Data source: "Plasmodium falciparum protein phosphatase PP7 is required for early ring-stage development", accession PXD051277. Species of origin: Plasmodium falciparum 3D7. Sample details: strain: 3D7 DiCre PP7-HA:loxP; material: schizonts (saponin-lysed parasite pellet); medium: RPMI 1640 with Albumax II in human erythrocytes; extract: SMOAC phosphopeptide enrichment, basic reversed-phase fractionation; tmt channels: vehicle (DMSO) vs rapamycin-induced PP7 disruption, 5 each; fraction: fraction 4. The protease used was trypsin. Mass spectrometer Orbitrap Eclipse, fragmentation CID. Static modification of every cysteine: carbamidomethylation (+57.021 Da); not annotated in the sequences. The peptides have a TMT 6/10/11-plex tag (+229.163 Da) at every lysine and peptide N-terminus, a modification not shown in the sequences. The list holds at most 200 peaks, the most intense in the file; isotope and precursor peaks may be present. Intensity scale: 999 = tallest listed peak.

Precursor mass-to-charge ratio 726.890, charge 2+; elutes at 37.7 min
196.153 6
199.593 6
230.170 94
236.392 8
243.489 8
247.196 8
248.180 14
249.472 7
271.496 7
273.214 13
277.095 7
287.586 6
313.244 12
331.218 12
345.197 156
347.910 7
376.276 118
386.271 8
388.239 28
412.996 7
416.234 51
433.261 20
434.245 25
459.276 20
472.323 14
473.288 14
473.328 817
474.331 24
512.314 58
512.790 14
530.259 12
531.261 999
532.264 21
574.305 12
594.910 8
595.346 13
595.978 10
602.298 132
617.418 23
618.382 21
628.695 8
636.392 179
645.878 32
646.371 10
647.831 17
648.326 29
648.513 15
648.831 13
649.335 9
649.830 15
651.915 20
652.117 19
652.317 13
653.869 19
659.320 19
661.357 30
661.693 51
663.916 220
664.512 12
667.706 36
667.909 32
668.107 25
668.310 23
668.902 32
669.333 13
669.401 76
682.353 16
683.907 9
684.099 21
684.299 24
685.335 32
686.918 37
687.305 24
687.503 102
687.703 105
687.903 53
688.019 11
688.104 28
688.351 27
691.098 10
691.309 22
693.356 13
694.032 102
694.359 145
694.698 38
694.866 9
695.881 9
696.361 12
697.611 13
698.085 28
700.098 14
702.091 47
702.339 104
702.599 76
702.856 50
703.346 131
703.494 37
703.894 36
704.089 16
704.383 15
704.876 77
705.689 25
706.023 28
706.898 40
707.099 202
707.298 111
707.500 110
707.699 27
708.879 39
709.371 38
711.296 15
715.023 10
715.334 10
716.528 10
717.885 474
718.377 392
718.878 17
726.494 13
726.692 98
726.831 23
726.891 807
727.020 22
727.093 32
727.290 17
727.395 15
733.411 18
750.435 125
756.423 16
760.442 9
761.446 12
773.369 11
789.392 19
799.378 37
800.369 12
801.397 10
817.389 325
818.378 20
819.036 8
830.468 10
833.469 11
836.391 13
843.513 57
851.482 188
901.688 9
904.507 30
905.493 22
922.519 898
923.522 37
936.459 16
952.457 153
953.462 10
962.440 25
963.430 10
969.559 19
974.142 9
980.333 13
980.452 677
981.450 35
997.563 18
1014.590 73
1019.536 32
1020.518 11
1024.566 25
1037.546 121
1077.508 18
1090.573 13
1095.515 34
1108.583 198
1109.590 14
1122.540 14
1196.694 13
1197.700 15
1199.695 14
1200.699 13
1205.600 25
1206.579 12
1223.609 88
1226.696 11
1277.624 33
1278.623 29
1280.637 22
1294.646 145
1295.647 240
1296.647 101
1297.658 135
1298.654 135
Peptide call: DADATNYPK
Confidence: confident
Modified residues: only the fixed ones
Elemental formula: C58[13C]8H103N13[15N]2O21
Protein's organism: Plasmodium falciparum
Observed mass: 1451.765 Da
Residues whose order the peaks leave open: none
Explained peaks:
whole tag 230.170
b1 345.197
y1 376.276
a2 388.239
b2 416.234
y2 473.328
y2+i 474.331
b3 531.261
b3+i 532.264
a4 574.305
b4 602.298
y3-H2O 618.382
y3 636.392
b5-H2O 685.335
b5 703.346
parent-H2O(2+) 717.885
parent-NH3(2+) 718.377
parent-NH3(2+)+i 718.878
parent(2+) 726.891
y4-NH3 733.411
y4 750.435
a6 789.392
b6-H2O 799.378
b6-NH3 800.369
b6 817.389
y5-H2O 833.469
y5 851.482
y6-H2O 904.507
y6-NH3 905.493
y6 922.519
y6+i 923.522
a7 952.457
a7+i 953.462
b7-H2O 962.440
b7-NH3 963.430
b7 980.452
b7+i 981.450
y7-H2O 1019.536
y7-NH3 1020.518
y7 1037.546
b8 1077.508
y8-H2O 1090.573
y8 1108.583
y8+i 1109.590